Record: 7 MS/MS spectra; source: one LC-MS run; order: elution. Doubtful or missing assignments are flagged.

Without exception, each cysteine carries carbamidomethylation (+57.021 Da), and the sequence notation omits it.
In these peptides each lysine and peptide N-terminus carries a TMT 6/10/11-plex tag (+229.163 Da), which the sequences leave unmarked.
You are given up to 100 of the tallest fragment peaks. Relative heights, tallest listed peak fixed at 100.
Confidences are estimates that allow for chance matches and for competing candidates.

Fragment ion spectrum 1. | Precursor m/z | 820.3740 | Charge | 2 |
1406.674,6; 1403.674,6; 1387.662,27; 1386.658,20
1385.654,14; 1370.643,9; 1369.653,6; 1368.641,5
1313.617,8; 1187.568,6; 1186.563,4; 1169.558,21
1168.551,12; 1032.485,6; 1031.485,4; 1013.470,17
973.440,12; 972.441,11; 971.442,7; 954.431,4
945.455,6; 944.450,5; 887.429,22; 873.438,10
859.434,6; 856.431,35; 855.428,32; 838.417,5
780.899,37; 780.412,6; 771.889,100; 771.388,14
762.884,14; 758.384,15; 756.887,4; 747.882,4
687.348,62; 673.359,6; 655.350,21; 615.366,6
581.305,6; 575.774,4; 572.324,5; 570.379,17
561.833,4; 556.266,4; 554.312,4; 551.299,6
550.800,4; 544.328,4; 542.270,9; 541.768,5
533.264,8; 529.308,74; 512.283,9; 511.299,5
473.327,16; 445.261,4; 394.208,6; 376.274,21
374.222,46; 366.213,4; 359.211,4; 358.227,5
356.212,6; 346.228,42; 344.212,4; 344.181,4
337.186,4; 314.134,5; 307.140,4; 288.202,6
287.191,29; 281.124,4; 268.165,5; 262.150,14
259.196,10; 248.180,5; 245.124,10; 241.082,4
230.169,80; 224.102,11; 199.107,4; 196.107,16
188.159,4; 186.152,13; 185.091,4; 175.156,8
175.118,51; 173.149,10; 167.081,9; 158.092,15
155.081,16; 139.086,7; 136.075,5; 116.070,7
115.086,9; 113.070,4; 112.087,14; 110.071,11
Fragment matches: 230.169: cleaved tag | 529.308: y5 | 687.348: b5 | 175.118: y1 | 374.222: b2 | 346.228: a2 | 855.428: y9-H3PO4 | 287.191: b1 | 887.429: b7 | 655.350: y7-H3PO4 | 1013.470: b9-H3PO4 | 158.092: y1-NH3 | 758.384: b6 | 771.388: prec-H3PO4²⁺ | 112.087: imm R-NH3 | 262.150: y2 | 1168.551: y12-H3PO4 | 259.196: a1 | 245.124: y2-NH3 | 512.283: y5-NH3 | 356.212: b2-H2O | 859.434: a7 | 268.165: int. PGL | 511.299: y5-H2O | 314.134: int. PTD | 944.450: b8 | 572.324: b4 | 544.328: a4 | 554.312: b4-H2O
Top hit: GSPTDAEGS[Phospho]PGLSR, probability 90%

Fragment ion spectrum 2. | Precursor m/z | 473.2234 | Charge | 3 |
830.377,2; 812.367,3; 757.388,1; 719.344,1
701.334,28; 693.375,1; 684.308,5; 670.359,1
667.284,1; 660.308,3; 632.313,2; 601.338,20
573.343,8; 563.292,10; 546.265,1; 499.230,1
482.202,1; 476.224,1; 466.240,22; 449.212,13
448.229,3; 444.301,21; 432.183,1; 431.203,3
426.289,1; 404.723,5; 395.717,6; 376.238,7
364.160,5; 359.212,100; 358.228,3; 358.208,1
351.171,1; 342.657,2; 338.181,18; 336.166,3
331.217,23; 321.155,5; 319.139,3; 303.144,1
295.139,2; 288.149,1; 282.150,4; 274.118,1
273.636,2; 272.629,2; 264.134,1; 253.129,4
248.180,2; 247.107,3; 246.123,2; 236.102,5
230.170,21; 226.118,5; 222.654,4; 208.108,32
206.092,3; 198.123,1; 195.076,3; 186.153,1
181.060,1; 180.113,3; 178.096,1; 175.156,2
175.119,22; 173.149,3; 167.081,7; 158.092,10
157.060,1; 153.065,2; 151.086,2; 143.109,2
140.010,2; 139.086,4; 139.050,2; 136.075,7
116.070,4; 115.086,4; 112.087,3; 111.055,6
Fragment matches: 359.212: b1 | 331.217: a1 | 466.240: y3 | 175.119: y1 | 230.170: cleaved tag | 444.301: a2 | 601.338: b3 | 338.181: y2 | 449.212: y3-NH3 | 158.092: y1-NH3 | 563.292: y4 | 573.343: a3 | 136.075: imm Y | 321.155: y2-NH3 | 226.118: int. PQ | 282.150: y4²⁺ | 112.087: imm R-NH3 | 448.229: y3-H2O | 632.313: y5-H3PO4 | 273.636: y4-NH3²⁺ | 546.265: y4-NH3 | 757.388: b5-H3PO4 | 670.359: b4-H2O | 198.123: int. PQ-CO | 719.344: y6-H3PO4
Top hit: EIESS[Phospho]PQYR, probability 80%; or EIES[Phospho]SPQYR, probability 15%

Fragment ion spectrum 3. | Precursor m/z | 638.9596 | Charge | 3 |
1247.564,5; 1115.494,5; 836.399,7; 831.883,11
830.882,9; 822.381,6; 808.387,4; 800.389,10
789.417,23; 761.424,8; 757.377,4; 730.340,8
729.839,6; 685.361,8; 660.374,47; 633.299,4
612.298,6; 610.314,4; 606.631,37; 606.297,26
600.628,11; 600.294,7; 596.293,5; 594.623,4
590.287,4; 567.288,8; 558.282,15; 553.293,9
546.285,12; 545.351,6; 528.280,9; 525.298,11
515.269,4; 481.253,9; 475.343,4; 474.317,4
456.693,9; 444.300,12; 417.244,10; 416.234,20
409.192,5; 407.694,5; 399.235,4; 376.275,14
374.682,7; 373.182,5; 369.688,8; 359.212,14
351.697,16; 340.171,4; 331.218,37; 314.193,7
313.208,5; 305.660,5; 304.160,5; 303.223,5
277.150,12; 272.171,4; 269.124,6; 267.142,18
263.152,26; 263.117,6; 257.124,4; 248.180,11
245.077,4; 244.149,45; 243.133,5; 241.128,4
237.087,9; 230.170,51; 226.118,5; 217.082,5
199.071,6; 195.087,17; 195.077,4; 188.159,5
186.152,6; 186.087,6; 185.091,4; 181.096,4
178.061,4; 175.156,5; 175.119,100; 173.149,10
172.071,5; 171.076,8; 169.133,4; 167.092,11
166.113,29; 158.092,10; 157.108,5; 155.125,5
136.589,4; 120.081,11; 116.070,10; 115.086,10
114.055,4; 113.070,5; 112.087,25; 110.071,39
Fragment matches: 175.119: y1 | 230.170: cleaved tag | 110.071: imm H | 606.631: prec-H3PO4³⁺ iso1 | 331.218: a1 | 606.297: prec-H3PO4³⁺ | 112.087: imm R-NH3 | 416.234: b2 | 351.697: y5²⁺ | 359.212: b1 | 277.150: b3²⁺ | 546.285: y4 | 525.298: a3 | 120.081: imm F | 158.092: y1-NH3 | 417.244: y3 | 800.389: y6-NH3 | 553.293: b3 | 528.280: y4-H2O | 685.361: y5-NH3 | 730.340: y13-H3PO4²⁺ iso1 | 729.839: y13-H3PO4²⁺ | 157.108: y1-H2O | 304.160: y2 | 305.660: b4²⁺ | 1115.494: b9-H3PO4 | 399.235: y3-H2O | 610.314: b4 | 340.171: b5-H3PO4²⁺
Top hit: EGHGS[Phospho]SSFDRELER, probability 85%; or EGHGSS[Phospho]SFDRELER, probability 10%; or EGHGSSS[Phospho]FDRELER, probability 5%

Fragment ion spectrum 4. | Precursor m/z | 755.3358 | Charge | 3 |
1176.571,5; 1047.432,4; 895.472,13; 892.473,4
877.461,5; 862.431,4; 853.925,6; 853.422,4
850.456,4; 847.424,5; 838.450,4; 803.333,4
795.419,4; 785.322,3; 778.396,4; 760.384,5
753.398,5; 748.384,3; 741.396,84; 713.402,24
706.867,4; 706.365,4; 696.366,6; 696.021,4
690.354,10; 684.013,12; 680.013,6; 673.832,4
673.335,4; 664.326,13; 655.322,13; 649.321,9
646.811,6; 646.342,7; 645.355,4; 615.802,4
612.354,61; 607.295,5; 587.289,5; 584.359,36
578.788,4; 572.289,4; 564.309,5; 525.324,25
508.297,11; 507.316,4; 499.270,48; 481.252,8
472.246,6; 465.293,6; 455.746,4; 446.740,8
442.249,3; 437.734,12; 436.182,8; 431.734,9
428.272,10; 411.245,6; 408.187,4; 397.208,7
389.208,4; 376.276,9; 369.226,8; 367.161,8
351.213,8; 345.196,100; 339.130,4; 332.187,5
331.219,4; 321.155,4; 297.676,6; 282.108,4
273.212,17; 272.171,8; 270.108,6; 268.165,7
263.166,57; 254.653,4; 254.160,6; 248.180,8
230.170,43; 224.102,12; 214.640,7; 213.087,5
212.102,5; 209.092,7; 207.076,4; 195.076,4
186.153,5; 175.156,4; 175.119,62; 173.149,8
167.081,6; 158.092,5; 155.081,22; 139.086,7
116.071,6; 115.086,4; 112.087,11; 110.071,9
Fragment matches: 345.196: b1 | 741.396: b5 | 175.119: y1 | 612.354: b4 | 263.166: y4²⁺ | 499.270: b3 | 230.170: cleaved tag | 584.359: a4 | 525.324: y4 | 713.402: a5 | 155.081: int. PG | 895.472: b7 | 508.297: y4-NH3 | 112.087: imm R-NH3 | 428.272: y3 | 446.740: y9-H3PO4²⁺ | 367.161: int. PGPD | 351.213: int. PPR | 214.640: y3²⁺ | 397.208: int. PGLE | 268.165: int. PGL | 297.676: y5-H3PO4²⁺ | 411.245: y3-NH3 | 270.108: int. GPD | 254.160: int. PR | 158.092: y1-NH3 | 213.087: int. PD | 212.102: int. PGG | 877.461: b7-H2O | 1176.571: b10-H3PO4 | 892.473: y9-H3PO4 | 795.419: y8-H3PO4 | 331.219: y2 | 507.316: y4-H2O | 254.653: y4-NH3²⁺ | 838.450: b6 | 442.249: b2
Top hit: DPGLEPGPDS[Phospho]PGGSS[Phospho]PPRR, probability 99%

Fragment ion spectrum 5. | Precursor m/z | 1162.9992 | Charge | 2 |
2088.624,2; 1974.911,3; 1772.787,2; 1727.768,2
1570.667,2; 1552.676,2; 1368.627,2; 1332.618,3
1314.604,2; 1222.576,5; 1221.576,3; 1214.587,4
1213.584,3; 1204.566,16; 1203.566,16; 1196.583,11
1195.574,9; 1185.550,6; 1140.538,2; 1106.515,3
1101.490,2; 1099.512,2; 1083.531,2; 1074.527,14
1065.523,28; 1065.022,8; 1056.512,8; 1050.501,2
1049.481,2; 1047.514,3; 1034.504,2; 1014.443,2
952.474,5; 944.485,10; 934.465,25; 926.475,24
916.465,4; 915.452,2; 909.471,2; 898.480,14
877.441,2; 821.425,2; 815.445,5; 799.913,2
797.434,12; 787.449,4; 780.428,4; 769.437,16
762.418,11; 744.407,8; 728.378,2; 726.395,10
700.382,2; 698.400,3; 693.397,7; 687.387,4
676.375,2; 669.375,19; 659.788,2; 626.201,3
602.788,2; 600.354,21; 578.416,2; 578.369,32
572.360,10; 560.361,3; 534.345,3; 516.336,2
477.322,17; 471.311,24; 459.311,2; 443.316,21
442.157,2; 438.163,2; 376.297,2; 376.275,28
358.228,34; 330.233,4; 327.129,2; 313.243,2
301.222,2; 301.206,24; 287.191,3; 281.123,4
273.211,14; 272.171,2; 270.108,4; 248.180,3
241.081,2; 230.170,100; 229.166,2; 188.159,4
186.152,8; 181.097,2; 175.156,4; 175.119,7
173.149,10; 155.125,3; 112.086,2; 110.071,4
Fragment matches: 230.170: cleaved tag | 358.228: b2 | 578.369: y3 | 376.275: y1 | 934.465: y7-H3PO4 | 301.206: b1 | 926.475: b8-H3PO4 | 471.311: b3 | 600.354: b4 | 443.316: a3 | 669.375: b5-H3PO4 | 477.322: y2 | 1204.566: y10-H3PO4 iso1 | 1203.566: y10-H3PO4 | 273.211: a1 | 797.434: b7-H3PO4 | 762.418: y5-H3PO4 | 1196.583: b11-H3PO4 iso1 | 572.360: a4 | 726.395: b6-H3PO4 | 1195.574: b11-H3PO4 | 693.397: y4 | 270.108: int. PGD | 330.233: a2 | 1106.515: y9-H3PO4 | 1332.618: y11-H3PO4 | 560.361: y3-H2O | 442.157: int. PGDGD | 877.441: y6-H3PO4 | 676.375: y4-NH3 | 459.311: y2-H2O | 327.129: int. PGDG
Top hit: AGLES[Phospho]GAEPGDGDS[Phospho]DTTK, probability 99%

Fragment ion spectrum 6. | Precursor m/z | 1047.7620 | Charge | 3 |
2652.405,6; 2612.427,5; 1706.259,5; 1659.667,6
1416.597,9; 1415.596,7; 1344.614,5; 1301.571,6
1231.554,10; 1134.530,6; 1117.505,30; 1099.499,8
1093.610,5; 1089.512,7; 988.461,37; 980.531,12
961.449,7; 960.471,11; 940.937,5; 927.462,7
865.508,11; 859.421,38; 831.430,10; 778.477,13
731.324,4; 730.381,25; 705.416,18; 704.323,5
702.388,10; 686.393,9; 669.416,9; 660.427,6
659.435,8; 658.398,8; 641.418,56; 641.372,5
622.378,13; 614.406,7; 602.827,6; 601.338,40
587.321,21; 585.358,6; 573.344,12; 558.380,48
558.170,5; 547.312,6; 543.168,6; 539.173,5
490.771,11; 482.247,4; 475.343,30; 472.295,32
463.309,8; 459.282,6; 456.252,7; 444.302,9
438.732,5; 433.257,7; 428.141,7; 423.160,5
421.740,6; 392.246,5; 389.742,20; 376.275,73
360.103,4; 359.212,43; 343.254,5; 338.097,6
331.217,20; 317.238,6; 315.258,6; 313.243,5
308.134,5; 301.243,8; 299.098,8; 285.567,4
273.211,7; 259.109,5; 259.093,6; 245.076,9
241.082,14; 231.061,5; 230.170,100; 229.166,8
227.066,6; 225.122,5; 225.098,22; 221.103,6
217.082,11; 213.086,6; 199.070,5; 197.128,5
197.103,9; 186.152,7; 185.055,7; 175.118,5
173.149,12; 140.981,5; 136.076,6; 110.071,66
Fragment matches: 230.170: cleaved tag | 376.275: y1 | 110.071: imm H | 558.380: y3-CH4SO | 359.212: b1 | 601.338: b3 | 859.421: b5 | 988.461: b6 | 472.295: b2 | 475.343: y2 | 1117.505: b7 | 730.381: b4 | 331.217: a1 | 705.416: y4-H3PO4 | 241.082: int. EE-H2O | 622.378: y3 | 573.344: a3 | 217.082: int. DE-CO | 960.471: a6 | 831.430: a5 | 702.388: a4 | 1231.554: b8 | 444.302: a2 | 245.076: int. DE | 1416.597: b10-H2O iso1 | 1099.499: b7-H2O | 1089.512: a7 | 1415.596: b10-H2O | 227.066: int. DE-H2O | 259.093: int. EE | 421.740: y5-H3PO4²⁺ | 1659.667: b12-H2O | 360.103: int. DED
Top hit: ELEEEEENSDEDELDS[Phospho]HT[Phospho]M[Oxidation]VK, probability 90%; or ELEEEEENS[Phospho]DEDELDSHT[Phospho]M[Oxidation]VK, probability 10%

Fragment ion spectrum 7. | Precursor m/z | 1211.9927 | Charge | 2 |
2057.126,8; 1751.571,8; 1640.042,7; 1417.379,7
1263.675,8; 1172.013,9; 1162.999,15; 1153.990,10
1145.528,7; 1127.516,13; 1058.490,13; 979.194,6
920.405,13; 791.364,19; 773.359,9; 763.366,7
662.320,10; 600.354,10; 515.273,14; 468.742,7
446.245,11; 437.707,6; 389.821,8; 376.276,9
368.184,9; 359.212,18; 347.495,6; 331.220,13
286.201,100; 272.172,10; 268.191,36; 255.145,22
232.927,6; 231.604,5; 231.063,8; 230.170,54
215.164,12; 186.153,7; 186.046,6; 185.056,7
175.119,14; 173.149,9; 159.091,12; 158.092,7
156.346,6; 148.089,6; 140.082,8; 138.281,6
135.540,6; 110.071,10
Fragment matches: 230.170: cleaved tag | 255.145: y2-NH3 | 791.364: b5 | 359.212: b1 | 1162.999: prec-H3PO4²⁺ | 175.119: y1 | 515.273: y4 | 920.405: b6 | 1058.490: y9 | 331.220: a1 | 1127.516: y10-H3PO4 | 159.091: imm W | 446.245: b2 | 272.172: y2 | 662.320: b4 | 773.359: y6 | 763.366: a5 | 158.092: y1-NH3
Top hit: ESSEEEYDS[Phospho]GVEEEGWPR, probability 75%; or ESSEEEY[Phospho]DSGVEEEGWPR, probability 25%

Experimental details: The material is from Homo sapiens. Phosphoproteomics of three human biliary tract cancer cell lines treated briefly with the LAT1 inhibitor JPH203 versus untreated controls. Cells were treated for 15 or 30 minutes to find immediate phosphorylation signaling changes. The sample: material: biliary tract cancer cells; strain: KKU-100; time: 15 min; extract: Fe(III)-IMAC phosphopeptide enrichment. The digest was prepared with trypsin. Recorded on Q Exactive.